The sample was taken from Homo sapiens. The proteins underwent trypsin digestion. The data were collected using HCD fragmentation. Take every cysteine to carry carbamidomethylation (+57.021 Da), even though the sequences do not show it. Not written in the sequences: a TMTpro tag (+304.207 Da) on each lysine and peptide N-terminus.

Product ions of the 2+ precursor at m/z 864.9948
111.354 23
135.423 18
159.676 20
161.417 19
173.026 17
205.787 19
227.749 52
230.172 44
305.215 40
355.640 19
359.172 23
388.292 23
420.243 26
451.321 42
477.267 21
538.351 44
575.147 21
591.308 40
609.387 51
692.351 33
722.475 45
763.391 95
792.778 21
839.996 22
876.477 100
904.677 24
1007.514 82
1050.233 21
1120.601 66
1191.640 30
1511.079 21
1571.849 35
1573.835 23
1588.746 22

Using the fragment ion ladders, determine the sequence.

Since the precursor at m/z 864.9948 has charge 2+, its neutral mass is 1727.975 Da.

y ions read from the C-terminal end; the starting point is water plus a proton (19.018):
y1 451.321: +432.303 = K(+304.21)
y2 538.351: +87.030 = S
y3 609.387: +71.036 = A
y4 722.475: +113.088 = L/I
Between the last y ion and the whole peptide (MH+): 1006.51 = an open gap

Reading from the N-terminal end, the b series starts at a proton (1.007):
b1 420.243: +419.236 = D with the terminal +304.21
b2 477.267: +57.024 = G
b3 591.308: +114.041 = N
b4 692.351: +101.043 = T
b5 763.391: +71.040 = A
b6 876.477: +113.086 = L/I
b7 1007.514: +131.037 = M
b8 1120.601: +113.087 = L/I
b9 1191.640: +71.039 = A
Interval from the last b ion to the full peptide (MH+ less H2O): 519.33 = maybe K(+304.21) + S; order not shown

DGNTALMIASK matches; calculated mass 1727.974 Da. The steps do not tell L from I, so the letters chosen there are not shown by the ladders.

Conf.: very strong
Peaks accounted for: 305.215 -> cleaved tag, 420.243 -> b1, 451.321 -> y1, 477.267 -> b2, 538.351 -> y2, 591.308 -> b3, 609.387 -> y3, 692.351 -> b4, 722.475 -> y4, 763.391 -> b5, 876.477 -> b6, 1007.514 -> b7, 1120.601 -> b8, 1191.640 -> b9